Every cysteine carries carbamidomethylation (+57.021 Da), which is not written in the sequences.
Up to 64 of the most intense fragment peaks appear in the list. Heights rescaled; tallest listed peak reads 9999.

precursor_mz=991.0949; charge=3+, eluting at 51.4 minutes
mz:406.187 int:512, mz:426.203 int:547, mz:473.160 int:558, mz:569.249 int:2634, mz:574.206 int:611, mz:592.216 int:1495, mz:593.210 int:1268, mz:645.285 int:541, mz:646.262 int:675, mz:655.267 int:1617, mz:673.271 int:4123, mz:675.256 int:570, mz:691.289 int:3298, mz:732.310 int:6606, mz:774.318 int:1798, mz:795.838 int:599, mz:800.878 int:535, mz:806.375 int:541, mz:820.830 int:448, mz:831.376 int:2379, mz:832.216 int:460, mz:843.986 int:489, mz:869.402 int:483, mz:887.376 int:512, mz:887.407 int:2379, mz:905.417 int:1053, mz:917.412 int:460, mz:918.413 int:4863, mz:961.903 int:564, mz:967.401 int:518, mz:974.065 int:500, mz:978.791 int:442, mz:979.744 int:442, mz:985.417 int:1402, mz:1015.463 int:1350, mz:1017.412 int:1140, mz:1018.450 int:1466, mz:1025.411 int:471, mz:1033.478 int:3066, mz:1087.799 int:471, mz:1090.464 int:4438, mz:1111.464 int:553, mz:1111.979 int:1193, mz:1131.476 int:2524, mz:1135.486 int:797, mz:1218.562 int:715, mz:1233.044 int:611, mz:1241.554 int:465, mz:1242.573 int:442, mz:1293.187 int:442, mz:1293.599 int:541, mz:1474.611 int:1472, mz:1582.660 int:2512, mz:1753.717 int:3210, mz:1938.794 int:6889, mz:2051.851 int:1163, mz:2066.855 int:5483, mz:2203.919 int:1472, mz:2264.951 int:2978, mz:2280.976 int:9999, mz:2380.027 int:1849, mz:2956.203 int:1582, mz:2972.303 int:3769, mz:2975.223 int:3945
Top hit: DSSSNTVTLQGQNM(ox)QTEDTSVYYCAR
Posterior probability: 90%
Elemental formula: C119H187N35O50S2
Calculated mass: 2970.2607 Da
Precursor mass error: +0.7 ppm
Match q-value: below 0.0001
Precursor neutral mass: 2970.263 Da
Residues the ladder does not order: D1-T6, G11-Q12, N13-T19, C24-R26
Fragment assignments:
mz:406.187 int:512 = y3, mz:426.203 int:547 = int. VYY, mz:473.160 int:558 = b5-H2O, mz:569.249 int:2634 = y4, mz:574.206 int:611 = b6-H2O, mz:592.216 int:1495 = b6, mz:593.210 int:1268 = ?, mz:645.285 int:541 = ?, mz:646.262 int:675 = ?, mz:655.267 int:1617 = ?, mz:673.271 int:4123 = b7-H2O, mz:675.256 int:570 = ?, mz:691.289 int:3298 = b7, mz:732.310 int:6606 = y5, mz:774.318 int:1798 = b8-H2O, mz:795.838 int:599 = ?, mz:800.878 int:535 = ?, mz:806.375 int:541 = ?, mz:820.830 int:448 = ?, mz:831.376 int:2379 = y6, mz:832.216 int:460 = ?, mz:843.986 int:489 = ?, mz:869.402 int:483 = ?, mz:887.376 int:512 = ?, mz:887.407 int:2379 = b9-H2O, mz:905.417 int:1053 = b9, mz:917.412 int:460 = ?, mz:918.413 int:4863 = y7, mz:961.903 int:564 = ?, mz:967.401 int:518 = ?, mz:974.065 int:500 = ?, mz:978.791 int:442 = ?, mz:979.744 int:442 = ?, mz:985.417 int:1402 = precursor-NH3^3, mz:1015.463 int:1350 = b10-H2O, mz:1017.412 int:1140 = ?, mz:1018.450 int:1466 = ?, mz:1025.411 int:471 = y17-NH3^2, mz:1033.478 int:3066 = b10, mz:1087.799 int:471 = ?, mz:1090.464 int:4438 = y18^2, mz:1111.464 int:553 = ?, mz:1111.979 int:1193 = ?, mz:1131.476 int:2524 = ?, mz:1135.486 int:797 = ?, mz:1218.562 int:715 = b12, mz:1233.044 int:611 = ?, mz:1241.554 int:465 = ?, mz:1242.573 int:442 = ?, mz:1293.187 int:442 = ?, mz:1293.599 int:541 = ?, mz:1474.611 int:1472 = y12-H2O, mz:1582.660 int:2512 = ?, mz:1753.717 int:3210 = y14, mz:1938.794 int:6889 = y16, mz:2051.851 int:1163 = ?, mz:2066.855 int:5483 = y17, mz:2203.919 int:1472 = ?, mz:2264.951 int:2978 = ?, mz:2280.976 int:9999 = y19, mz:2380.027 int:1849 = y20, mz:2956.203 int:1582 = ?, mz:2972.303 int:3769 = ?, mz:2975.223 int:3945 = ?

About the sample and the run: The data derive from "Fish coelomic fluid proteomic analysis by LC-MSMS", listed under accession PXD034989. Protease: trypsin. Recorded on timsTOF Pro.